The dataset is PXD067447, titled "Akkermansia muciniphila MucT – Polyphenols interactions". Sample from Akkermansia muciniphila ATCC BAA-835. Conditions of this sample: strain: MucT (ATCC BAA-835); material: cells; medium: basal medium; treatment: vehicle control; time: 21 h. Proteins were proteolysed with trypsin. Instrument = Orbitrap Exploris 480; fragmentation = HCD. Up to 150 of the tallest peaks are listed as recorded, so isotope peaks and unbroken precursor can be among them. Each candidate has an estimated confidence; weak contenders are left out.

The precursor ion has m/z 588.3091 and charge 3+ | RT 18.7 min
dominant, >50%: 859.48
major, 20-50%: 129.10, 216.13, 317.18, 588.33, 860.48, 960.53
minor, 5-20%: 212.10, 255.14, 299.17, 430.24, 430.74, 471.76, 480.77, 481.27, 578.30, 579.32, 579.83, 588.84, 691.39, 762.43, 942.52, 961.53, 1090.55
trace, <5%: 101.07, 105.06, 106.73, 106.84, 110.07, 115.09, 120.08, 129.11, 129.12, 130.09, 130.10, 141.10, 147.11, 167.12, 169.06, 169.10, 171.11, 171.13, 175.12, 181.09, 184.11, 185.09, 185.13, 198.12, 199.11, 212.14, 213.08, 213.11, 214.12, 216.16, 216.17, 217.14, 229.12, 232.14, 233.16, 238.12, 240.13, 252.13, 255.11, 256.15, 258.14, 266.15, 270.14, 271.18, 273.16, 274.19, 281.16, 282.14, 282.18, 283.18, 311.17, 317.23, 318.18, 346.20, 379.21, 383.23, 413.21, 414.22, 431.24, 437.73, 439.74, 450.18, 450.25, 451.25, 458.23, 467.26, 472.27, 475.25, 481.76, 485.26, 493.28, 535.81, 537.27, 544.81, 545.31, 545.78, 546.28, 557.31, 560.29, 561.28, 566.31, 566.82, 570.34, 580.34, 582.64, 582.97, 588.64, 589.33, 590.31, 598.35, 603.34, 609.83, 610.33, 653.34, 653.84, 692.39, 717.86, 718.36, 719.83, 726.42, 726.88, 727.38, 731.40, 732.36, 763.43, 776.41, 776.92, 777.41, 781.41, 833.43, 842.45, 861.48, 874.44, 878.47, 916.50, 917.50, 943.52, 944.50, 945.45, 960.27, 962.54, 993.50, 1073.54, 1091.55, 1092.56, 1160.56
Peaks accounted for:
101.07 immonium Q
120.08 immonium F
129.10 y1-H2O
130.09 y1-NH3
147.11 y1
184.11 a2
212.10 b2
213.11 b2 iso1
258.14 y2-NH3
283.18 a3
311.17 b3
346.20 y3
439.74 y7 2+
475.25 y4
537.27 y9-NH3 2+
545.78 y9 2+
546.28 y9 2+ iso1
582.64 p-NH3 3+
582.97 p-NH3 3+ iso1
603.34 y5
609.83 y10 2+
610.33 y10 2+ iso1
653.34 y11 2+
717.86 y12-H2O 2+
718.36 y12-NH3 2+
726.88 y12 2+
727.38 y12 2+ iso1
731.40 y6
776.41 y13 2+
776.92 y13 2+ iso1
833.43 y14 2+
878.47 y7
993.50 y8
1090.55 y9
1091.55 y9 iso1
1092.56 y9 iso2
Possible peptides:
- (+26.02)-ANVFSKPDFQKEAQK (0.35)